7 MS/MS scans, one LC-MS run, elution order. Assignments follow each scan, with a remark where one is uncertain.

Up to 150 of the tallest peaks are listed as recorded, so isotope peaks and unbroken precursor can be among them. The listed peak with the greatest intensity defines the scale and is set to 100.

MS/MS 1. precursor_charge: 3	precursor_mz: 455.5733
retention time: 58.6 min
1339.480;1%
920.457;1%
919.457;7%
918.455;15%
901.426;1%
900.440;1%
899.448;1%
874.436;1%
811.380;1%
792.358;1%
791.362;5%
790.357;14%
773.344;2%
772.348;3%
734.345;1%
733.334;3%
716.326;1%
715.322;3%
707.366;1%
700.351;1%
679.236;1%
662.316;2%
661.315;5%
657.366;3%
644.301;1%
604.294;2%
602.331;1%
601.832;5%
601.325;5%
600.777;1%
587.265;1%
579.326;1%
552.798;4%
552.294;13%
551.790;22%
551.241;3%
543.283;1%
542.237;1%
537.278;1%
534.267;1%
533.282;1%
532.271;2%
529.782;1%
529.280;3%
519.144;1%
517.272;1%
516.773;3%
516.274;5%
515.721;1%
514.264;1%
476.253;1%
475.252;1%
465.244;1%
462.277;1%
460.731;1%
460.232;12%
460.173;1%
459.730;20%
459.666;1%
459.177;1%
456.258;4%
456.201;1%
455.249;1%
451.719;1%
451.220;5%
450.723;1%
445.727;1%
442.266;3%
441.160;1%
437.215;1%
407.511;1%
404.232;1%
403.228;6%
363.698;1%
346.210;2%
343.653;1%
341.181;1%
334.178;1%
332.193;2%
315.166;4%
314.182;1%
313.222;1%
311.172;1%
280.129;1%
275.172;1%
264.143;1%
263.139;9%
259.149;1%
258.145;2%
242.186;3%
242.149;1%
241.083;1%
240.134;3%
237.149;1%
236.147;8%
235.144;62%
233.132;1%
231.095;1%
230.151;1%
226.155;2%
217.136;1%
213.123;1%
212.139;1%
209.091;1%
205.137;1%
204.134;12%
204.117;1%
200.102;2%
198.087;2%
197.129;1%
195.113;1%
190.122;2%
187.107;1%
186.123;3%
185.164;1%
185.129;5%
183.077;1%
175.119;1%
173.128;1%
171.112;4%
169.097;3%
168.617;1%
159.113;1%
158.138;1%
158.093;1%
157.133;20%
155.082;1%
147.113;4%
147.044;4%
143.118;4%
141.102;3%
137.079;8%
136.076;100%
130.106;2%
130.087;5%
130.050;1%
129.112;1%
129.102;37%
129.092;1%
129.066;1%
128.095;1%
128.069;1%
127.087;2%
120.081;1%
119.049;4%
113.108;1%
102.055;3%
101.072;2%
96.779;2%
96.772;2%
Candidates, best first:
1) YVAIKE(cam)EEAQK (prob. 15%)
2) YVAIKEEE(cam)AQK (prob. 15%)
3) YVAIKEE(cam)EAQK (prob. 15%)
4) YVAIKEEEAQK(cam) (prob. 10%)
5) another sequence or form (prob. 45%)
Localization is not certain.
Peak identities under the best match: 147.113 is y1, 275.172 is y2, 346.210 is y3, 475.252 is y4, 604.294 is y5, 790.357 is y6, 918.455 is y7, 459.730 is y7++, 516.274 is y8++, 551.790 is y9++, 601.325 is y10++, 263.139 is b2, 334.178 is b3, 129.102 is y1-H2O, 130.087 is y1-NH3, 258.145 is y2-NH3, 587.265 is y5-NH3, 772.348 is y6-H2O, 900.440 is y7-H2O, 901.426 is y7-NH3, 450.723 is y7-H2O++, 451.220 is y7-NH3++, 543.283 is y9-NH3++, 235.144 is a2, 143.118 is int. VA-CO, 157.133 is int. AI-CO, 171.112 is int. VA, 185.129 is int. AI, 200.102 is int. AQ, 242.186 is int. IK, 313.222 is int. AIK, 315.166 is int. KE(cam), 101.072 is imm. Q, 102.055 is imm. E, 136.076 is imm. Y, 137.079 is imm. Y iso1, 158.138 is int. AI-CO iso1, 236.147 is a2 iso1, 237.149 is a2 iso2, 259.149 is y2-NH3 iso1, 264.143 is b2 iso1, 451.719 is y7-NH3++ iso1, 460.232 is y7++ iso1, 460.731 is y7++ iso2, 476.253 is y4 iso1, 516.773 is y8++ iso1, 517.272 is y8++ iso2, 552.294 is y9++ iso1, 552.798 is y9++ iso2, 601.832 is y10++ iso1, 602.331 is y10++ iso2, 791.362 is y6 iso1, 919.457 is y7 iso1, 920.457 is y7 iso2

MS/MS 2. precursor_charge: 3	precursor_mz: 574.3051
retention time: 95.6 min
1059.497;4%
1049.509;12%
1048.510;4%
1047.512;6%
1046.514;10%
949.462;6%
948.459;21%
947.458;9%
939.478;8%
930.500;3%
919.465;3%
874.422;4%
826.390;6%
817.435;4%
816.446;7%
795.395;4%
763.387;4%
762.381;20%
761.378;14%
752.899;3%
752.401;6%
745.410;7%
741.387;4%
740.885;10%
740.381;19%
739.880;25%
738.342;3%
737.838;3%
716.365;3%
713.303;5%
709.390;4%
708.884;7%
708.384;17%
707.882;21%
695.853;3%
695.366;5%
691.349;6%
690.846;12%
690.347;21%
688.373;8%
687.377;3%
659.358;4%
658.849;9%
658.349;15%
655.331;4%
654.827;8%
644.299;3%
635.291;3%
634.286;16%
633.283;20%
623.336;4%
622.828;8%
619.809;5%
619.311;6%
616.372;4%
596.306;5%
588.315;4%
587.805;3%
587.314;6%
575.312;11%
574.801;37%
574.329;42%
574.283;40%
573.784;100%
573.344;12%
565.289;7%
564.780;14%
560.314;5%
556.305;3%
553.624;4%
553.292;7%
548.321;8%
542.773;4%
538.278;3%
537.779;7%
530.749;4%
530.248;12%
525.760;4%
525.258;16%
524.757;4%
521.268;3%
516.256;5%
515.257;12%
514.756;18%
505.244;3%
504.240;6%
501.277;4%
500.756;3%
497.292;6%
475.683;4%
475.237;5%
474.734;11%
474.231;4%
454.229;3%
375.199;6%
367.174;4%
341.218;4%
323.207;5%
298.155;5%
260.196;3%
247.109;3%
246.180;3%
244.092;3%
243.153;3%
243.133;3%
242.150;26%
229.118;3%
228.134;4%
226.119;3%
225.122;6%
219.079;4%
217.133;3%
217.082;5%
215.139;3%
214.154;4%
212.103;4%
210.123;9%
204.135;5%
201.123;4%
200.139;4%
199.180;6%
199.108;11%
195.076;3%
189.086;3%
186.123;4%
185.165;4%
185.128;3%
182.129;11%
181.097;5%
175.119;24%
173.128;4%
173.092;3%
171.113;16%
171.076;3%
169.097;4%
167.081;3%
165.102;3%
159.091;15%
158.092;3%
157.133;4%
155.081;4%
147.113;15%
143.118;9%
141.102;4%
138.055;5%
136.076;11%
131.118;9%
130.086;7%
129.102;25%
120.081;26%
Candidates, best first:
1) LQVAAYGAM(ox)QVRPGSR isolated at M+1 (prob. 50%)
2) LQVAAYGAMQVRP(ox)GSR isolated at M+1 (prob. 35%)
Localization is not certain.
Peak identities under the best match: 175.119 is y1, 537.779 is y10++, 619.311 is y11++, 654.827 is y12++, 690.347 is y13++, 739.880 is y14++, 242.150 is b2, 341.218 is b3, 1049.509 is b10, 158.092 is y1-NH3, 500.756 is y9-NH3++, 622.828 is y12-CH4SO++, 658.349 is y13-CH4SO++, 707.882 is y14-CH4SO++, 795.395 is y15-NH3++, 225.122 is b2-NH3, 323.207 is b3-H2O, 214.154 is a2, 136.076 is imm. Y, 243.153 is b2 iso1, 538.278 is y10++ iso1, 619.809 is y11++ iso1, 655.331 is y12++ iso1, 658.849 is y13-CH4SO++ iso1, 690.846 is y13++ iso1, 691.349 is y13++ iso2, 708.384 is y14-CH4SO++ iso1, 708.884 is y14-CH4SO++ iso2, 709.390 is y14-CH4SO++ iso3, 740.381 is y14++ iso1, 740.885 is y14++ iso2, 741.387 is y14++ iso3

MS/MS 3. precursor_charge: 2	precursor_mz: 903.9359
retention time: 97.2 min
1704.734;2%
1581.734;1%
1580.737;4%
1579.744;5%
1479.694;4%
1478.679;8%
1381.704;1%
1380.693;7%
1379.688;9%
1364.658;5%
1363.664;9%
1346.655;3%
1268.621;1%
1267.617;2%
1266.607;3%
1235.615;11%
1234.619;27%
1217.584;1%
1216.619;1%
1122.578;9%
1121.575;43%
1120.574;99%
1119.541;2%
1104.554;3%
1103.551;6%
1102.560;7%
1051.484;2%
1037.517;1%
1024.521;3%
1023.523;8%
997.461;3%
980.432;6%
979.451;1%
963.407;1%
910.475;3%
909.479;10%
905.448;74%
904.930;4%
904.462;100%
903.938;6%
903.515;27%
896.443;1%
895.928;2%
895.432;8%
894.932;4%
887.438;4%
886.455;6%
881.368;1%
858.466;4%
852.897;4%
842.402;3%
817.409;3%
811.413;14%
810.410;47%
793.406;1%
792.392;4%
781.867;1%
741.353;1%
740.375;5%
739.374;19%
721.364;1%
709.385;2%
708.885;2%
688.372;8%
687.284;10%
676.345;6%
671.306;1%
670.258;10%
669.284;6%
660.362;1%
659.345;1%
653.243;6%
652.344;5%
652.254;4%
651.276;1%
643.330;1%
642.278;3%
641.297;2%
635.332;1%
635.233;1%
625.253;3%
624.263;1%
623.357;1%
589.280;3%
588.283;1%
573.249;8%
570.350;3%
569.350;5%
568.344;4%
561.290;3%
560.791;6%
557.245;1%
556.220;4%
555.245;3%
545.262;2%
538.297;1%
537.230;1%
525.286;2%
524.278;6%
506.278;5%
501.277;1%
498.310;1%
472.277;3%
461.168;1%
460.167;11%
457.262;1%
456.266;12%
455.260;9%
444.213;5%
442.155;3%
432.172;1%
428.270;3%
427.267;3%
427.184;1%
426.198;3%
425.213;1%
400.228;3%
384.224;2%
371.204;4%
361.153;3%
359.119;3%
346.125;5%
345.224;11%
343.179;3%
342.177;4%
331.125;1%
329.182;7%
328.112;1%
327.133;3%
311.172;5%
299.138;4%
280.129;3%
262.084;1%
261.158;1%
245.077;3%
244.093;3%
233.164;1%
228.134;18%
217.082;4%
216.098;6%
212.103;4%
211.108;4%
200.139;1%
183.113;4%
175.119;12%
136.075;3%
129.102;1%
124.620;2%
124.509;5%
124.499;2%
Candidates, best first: not identified

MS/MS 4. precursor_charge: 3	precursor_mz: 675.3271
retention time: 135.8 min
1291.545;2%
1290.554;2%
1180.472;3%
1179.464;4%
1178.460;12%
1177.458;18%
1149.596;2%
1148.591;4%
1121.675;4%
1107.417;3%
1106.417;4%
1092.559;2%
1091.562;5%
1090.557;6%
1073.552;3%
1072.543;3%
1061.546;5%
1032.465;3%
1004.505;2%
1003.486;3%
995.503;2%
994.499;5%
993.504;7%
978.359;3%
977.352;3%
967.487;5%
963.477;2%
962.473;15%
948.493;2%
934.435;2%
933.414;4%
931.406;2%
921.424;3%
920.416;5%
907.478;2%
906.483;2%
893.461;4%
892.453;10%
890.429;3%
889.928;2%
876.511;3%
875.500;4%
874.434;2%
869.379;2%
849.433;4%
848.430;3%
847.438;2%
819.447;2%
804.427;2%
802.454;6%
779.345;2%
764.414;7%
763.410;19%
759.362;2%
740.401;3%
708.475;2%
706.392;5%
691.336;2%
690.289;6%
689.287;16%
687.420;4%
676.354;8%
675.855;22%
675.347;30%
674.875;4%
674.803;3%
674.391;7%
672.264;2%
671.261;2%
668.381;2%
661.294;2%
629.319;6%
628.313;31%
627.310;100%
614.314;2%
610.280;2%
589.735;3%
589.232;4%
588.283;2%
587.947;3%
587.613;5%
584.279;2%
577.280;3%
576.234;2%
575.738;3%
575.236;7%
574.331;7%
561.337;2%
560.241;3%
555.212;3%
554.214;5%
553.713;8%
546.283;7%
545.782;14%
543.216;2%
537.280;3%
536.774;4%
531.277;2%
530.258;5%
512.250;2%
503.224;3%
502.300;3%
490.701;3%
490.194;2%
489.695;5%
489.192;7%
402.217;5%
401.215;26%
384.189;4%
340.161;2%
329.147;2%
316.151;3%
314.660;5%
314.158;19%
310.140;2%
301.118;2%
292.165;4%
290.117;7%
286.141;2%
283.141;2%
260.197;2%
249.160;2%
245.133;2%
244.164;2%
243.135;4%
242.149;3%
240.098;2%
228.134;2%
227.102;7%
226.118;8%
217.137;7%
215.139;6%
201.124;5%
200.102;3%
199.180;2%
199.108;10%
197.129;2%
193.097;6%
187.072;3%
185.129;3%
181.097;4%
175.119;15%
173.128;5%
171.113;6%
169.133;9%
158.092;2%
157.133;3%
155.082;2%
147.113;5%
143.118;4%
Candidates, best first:
1) LMPQGGYGEPTEGGFNQIK isolated at M+1 (prob. 99%)
Explained intensity: 16%
Peak identities: 147.113 is y1, 260.197 is y2, 502.300 is y4, 706.392 is y6, 763.410 is y7, 892.453 is y8, 993.504 is y9, 1090.557 is y10, 545.782 is y10++, 889.928 is y17++, 245.133 is b2, 584.279 is b6, 933.414 is b9, 874.434 is y8-H2O, 1072.543 is y10-H2O, 536.774 is y10-H2O++, 217.137 is a2, 537.280 is y10-H2O++ iso1, 546.283 is y10++ iso1, 764.414 is y7 iso1, 890.429 is y17++ iso1, 893.461 is y8 iso1, 994.499 is y9 iso1, 995.503 is y9 iso2, 1073.552 is y10-H2O iso1, 1091.562 is y10 iso1, 1092.559 is y10 iso2

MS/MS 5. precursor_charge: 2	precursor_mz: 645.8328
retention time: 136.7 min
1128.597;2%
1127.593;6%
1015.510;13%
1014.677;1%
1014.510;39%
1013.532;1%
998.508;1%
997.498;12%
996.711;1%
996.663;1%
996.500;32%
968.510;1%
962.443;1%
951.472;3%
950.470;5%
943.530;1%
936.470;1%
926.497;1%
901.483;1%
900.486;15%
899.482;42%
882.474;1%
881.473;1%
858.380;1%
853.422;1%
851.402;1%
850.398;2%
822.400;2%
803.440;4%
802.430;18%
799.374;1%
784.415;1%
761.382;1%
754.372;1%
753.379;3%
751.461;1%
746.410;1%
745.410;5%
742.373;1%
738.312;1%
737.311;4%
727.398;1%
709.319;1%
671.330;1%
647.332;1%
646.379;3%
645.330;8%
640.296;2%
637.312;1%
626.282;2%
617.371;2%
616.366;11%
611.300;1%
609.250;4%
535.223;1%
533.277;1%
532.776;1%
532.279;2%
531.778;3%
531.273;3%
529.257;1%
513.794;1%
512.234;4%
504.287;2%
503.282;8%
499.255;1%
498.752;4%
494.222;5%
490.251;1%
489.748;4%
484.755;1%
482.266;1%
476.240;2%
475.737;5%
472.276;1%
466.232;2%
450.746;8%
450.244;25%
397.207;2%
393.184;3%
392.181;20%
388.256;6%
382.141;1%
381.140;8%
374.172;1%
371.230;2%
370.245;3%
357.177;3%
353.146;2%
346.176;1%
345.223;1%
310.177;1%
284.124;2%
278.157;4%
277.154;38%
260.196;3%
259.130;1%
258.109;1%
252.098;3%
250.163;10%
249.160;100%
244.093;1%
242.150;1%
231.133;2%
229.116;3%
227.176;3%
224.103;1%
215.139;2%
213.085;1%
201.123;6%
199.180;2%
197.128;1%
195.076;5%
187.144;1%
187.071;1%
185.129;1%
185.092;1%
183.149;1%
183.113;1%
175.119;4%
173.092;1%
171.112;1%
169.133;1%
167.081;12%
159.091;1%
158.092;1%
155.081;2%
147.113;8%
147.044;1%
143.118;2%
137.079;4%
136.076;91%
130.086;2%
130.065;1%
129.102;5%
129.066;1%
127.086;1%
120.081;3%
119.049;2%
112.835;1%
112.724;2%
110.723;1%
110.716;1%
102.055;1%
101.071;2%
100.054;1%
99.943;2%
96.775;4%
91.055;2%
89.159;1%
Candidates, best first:
1) YLS(fo)PGELDQIK (prob. 90%)
Explained intensity: 79%
Peak identities: 147.113 is y1, 260.196 is y2, 388.256 is y3, 503.282 is y4, 616.366 is y5, 745.410 is y6, 802.430 is y7, 899.482 is y8, 450.244 is y8++, 1014.510 is y9, 1127.593 is y10, 277.154 is b2, 392.181 is b3, 129.102 is y1-H2O, 130.086 is y1-NH3, 370.245 is y3-H2O, 371.230 is y3-NH3, 727.398 is y6-H2O, 784.415 is y7-H2O, 881.473 is y8-H2O, 996.500 is y9-H2O, 498.752 is y9-H2O++, 374.172 is b3-H2O, 249.160 is a2, 127.086 is int. PG-CO, 155.081 is int. PG, 185.092 is int. S(fo)P-CO, 187.071 is int. GE, 195.076 is int. S(fo)P-H2O, 201.123 is int. LS(fo)-CO, 213.085 is int. S(fo)P, 229.116 is int. LS(fo), 242.150 is int. QI, 244.093 is int. DQ, 284.124 is int. PGE, 357.177 is int. LDQ, 397.207 is int. PGEL, 512.234 is int. PGELD, 640.296 is int. PGELDQ, 101.071 is imm. Q, 102.055 is imm. E, 136.076 is imm. Y, 137.079 is imm. Y iso1, 250.163 is a2 iso1, 278.157 is b2 iso1, 393.184 is b3 iso1, 450.746 is y8++ iso1, 499.255 is y9-H2O++ iso1, 504.287 is y4 iso1, 617.371 is y5 iso1, 746.410 is y6 iso1, 803.440 is y7 iso1, 882.474 is y8-H2O iso1, 900.486 is y8 iso1, 901.483 is y8 iso2, 997.498 is y9-H2O iso1, 998.508 is y9-H2O iso2, 1015.510 is y9 iso1, 1128.597 is y10 iso1

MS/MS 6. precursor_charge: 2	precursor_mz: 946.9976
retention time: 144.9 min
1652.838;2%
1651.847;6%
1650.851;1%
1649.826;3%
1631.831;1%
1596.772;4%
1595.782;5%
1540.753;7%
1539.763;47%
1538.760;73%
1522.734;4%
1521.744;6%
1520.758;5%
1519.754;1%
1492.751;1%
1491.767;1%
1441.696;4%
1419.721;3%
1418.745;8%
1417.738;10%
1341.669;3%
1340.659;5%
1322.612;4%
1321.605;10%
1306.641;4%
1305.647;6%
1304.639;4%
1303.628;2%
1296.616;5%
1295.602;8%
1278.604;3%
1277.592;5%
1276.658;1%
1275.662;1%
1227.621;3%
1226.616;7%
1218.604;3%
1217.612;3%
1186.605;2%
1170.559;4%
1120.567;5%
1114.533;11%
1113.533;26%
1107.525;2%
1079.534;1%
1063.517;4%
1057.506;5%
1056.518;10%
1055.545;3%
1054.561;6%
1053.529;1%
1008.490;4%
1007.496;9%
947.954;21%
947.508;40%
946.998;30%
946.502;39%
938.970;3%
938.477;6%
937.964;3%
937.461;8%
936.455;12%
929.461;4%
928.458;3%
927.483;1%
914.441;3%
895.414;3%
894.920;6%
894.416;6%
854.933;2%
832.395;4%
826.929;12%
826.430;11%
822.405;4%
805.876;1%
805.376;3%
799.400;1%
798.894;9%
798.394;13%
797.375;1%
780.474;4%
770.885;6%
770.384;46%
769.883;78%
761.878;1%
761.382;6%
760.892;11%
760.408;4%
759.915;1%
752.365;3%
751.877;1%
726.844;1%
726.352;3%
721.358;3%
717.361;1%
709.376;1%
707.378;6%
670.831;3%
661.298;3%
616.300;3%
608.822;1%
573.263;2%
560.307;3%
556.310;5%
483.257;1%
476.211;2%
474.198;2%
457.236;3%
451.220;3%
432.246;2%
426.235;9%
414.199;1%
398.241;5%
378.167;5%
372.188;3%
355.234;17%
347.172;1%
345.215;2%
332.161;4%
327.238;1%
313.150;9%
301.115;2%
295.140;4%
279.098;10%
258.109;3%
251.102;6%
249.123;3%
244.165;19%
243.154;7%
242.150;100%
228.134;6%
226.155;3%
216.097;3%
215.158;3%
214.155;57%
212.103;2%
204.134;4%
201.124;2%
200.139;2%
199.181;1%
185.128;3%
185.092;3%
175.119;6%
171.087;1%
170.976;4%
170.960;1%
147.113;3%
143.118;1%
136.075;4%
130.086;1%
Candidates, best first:
1) (cam)-ALIPTNIGPHDFQSTPK (prob. 75%)
2) another sequence or form (prob. 25%)
Peak identities: 147.113 is y1, 244.165 is y2, 345.215 is y3, 432.246 is y4, 560.307 is y5, 707.378 is y6, 822.405 is y7, 1056.518 is y9, 1113.533 is y10, 1226.616 is y11, 1340.659 is y12, 670.831 is y12++, 1441.696 is y13, 721.358 is y13++, 1538.760 is y14, 769.883 is y14++, 1651.847 is y15, 826.430 is y15++, 242.150 is b2, 355.234 is b3, 1649.826 is b15, 130.086 is y1-NH3, 226.155 is y2-H2O, 805.376 is y7-NH3, 1520.758 is y14-H2O, 1521.744 is y14-NH3, 1054.561 is b10-NH3, 1631.831 is b15-H2O, 214.155 is a2, 327.238 is a3, 938.477 is prec-NH3++, 946.998 is prec++, 200.139 is int. NI-CO, 216.097 is int. TN, 228.134 is int. NI, 295.140 is int. PTN-H2O, 313.150 is int. PTN, 414.199 is int. QSTP, 426.235 is int. IPTN, 483.257 is int. PTNIG, 215.158 is a2 iso1, 243.154 is b2 iso1, 770.384 is y14++ iso1, 770.885 is y14++ iso2, 826.929 is y15++ iso1, 1114.533 is y10 iso1, 1227.621 is y11 iso1, 1341.669 is y12 iso1, 1522.734 is y14-NH3 iso1, 1539.763 is y14 iso1, 1540.753 is y14 iso2, 1652.838 is y15 iso1

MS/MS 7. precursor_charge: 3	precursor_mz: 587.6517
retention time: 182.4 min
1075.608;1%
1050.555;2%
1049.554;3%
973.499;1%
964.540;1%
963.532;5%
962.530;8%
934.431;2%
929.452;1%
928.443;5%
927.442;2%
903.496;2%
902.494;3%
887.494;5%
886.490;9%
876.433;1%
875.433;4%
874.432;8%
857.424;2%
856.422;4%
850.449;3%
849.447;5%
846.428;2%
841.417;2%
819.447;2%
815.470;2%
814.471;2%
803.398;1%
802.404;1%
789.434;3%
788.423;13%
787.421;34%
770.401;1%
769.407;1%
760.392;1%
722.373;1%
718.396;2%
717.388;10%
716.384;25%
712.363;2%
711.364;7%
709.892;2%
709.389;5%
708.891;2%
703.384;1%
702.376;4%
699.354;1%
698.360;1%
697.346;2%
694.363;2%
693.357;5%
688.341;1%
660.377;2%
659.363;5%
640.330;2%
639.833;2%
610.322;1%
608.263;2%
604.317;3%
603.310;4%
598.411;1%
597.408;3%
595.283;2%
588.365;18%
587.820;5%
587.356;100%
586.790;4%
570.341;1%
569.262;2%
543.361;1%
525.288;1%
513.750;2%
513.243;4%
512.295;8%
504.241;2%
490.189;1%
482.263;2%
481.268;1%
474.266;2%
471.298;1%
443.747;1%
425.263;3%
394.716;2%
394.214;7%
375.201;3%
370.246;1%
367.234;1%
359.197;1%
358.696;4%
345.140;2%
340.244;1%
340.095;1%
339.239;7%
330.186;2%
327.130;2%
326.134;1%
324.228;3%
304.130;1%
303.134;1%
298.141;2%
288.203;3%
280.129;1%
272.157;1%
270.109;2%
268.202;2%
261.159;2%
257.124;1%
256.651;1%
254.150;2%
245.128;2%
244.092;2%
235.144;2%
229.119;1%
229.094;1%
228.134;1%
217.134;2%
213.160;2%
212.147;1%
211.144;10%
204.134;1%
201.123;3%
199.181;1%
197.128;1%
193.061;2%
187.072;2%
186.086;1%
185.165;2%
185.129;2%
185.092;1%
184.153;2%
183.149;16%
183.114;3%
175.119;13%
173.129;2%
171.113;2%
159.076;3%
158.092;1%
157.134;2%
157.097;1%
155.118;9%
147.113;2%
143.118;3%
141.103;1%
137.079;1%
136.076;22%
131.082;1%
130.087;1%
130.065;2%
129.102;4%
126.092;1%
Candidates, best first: none found

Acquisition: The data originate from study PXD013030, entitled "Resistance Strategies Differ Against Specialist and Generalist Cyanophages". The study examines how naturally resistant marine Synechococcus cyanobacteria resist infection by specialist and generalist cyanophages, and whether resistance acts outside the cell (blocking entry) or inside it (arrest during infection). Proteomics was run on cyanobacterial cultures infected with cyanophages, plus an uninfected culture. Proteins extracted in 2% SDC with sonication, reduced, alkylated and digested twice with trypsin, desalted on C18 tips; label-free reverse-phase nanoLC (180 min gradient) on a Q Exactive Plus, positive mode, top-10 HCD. Recorded for this sample: organism: Synechococcus; treatment: cyanophage infection. Protein digestion was performed with trypsin. How were the ions fragmented? By HCD.